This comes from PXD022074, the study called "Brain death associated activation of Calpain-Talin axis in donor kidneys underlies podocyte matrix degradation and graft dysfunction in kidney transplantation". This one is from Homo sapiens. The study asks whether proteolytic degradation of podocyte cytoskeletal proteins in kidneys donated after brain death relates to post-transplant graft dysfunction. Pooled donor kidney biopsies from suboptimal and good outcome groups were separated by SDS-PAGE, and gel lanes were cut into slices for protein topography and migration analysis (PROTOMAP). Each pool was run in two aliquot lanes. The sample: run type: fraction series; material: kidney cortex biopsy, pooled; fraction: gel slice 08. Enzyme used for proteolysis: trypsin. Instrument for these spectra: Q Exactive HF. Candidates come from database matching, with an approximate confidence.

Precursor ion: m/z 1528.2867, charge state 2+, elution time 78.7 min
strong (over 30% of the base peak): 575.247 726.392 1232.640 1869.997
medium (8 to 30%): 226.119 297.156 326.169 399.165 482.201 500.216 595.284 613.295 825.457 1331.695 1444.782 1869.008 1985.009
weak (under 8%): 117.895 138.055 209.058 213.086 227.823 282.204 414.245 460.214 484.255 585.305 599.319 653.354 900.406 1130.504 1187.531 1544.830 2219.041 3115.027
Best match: IPDWTPQAYDPLDVLVPYFVPNTPAAR
Probability: 0.90
Modified residues: none | Formula: C145H211N33O40 | Theoretical neutral mass: 3054.5491 Da | Precursor error: +3.2 ppm | Matched intensity: 69% | Bonds covered: 9 of 26 | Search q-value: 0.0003 | Protein: N-sulphoglucosamine sulphohydrolase (SGSH, P51688) | Organism: Homo sapiens | Neutral mass: 3054.559 Da | Stretches of unproven order: I1-D3, W4-T5, P6-D10, P11-V14, P17-F19, P21-T23, P24-R27
What each peak is: PD internal = 213.086, PQ internal = 226.119, PQA internal = 297.156, b3 = 326.169, PDW internal = 399.165, y4 = 414.245, PQAY internal = 460.214, PQAYD internal = 575.247, b5-H2O = 595.284, b5 = 613.295, y7 = 726.392, y8 = 825.457, b10 = 1187.531, y11 = 1232.640, y12 = 1331.695, y13 = 1444.782, y17 = 1869.008